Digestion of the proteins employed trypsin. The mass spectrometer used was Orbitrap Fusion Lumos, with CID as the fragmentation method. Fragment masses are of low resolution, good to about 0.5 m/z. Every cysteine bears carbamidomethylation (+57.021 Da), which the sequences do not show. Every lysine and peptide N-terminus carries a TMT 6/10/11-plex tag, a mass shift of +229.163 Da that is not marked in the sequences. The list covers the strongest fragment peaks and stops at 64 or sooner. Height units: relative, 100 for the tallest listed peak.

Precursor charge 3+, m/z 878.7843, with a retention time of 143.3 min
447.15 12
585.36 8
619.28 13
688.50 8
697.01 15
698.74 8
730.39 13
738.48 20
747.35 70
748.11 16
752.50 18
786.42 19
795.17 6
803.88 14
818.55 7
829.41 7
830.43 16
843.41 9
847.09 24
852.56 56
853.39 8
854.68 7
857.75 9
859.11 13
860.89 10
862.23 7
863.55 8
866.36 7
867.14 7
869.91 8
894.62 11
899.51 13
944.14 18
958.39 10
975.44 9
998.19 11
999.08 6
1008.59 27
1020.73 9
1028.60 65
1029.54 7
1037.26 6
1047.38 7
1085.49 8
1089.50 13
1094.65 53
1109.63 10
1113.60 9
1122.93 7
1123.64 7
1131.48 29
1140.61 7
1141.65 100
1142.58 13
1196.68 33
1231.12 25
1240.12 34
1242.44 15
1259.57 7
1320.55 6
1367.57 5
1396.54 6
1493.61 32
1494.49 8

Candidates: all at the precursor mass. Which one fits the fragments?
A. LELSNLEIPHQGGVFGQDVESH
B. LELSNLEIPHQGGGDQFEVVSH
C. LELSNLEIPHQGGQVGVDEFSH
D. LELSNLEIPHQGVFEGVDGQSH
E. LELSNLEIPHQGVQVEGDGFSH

E, sequence LELSNLEIPHQGVQVEGDGFSH. Series b and y, matched ions: 17 for A, 16 for B, 17 for C, 18 for D and 28 for E.

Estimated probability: 99%
Peak labels:
447.15 → y4
585.36 → b3
619.28 → y6
688.50 → b10^2
698.74 → y13^2
738.48 → y14-18^2
747.35 → y14^2
752.50 → b11^2
786.42 → b5
803.88 → y15^2
829.41 → y8-18
830.43 → b13^2
894.62 → b14^2
899.51 → b6
944.14 → b15^2
958.39 → y9-17
975.44 → y9
1008.59 → b16^2
1028.60 → b7
1029.54 → b7 13C
1037.26 → b17^2
1085.49 → b18-18^2
1094.65 → b18^2
1113.60 → a8
1122.93 → b19^2
1123.64 → b8-18
1131.48 → y11
1141.65 → b8
1142.58 → b8 13C
1196.68 → b20^2
1231.12 → b21-18^2
1240.12 → b21^2
1259.57 → y12
1396.54 → y13
1493.61 → y14
1494.49 → y14 13C